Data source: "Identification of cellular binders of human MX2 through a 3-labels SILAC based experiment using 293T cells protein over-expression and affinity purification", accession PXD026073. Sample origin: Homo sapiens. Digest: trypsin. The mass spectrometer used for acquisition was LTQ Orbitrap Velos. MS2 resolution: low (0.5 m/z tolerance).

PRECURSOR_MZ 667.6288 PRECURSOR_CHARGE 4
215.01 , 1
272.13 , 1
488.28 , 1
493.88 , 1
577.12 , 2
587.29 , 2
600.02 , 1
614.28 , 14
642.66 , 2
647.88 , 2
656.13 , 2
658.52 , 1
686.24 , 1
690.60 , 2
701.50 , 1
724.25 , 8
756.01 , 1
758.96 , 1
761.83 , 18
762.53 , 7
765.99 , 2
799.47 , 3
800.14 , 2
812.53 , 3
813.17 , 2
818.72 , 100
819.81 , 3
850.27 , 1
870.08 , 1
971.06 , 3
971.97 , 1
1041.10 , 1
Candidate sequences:
#1 TIGILTKPDLVDKGTEDK[Carbamidomethyl]VVDVVR: very weak
#2 TIGILTKPDLVDK[Carbamidomethyl]GTEDKVVDVVR: very weak
#3 TIGILTKPDLVDKGTED[Carbamidomethyl]KVVDVVR: very weak
#4 TIGILTKPDLVDKGTE[Carbamidomethyl]DKVVDVVR: very weak
Observed mass: 2666.486 Da
Peak annotations (first sequence):
| m/z | ion |
|---|---|
| 577.12 | y15^3+ |
| 587.29 | y5 |
| 647.88 | y17^3+ |
| 690.60 | y18^3+ |
| 724.25 | y19^3+ |
| 761.83 | y20^3+ |
| 812.53 | y22-H2O^3+ |
| 818.72 | y22^3+ |
| 971.06 | y17^2+ |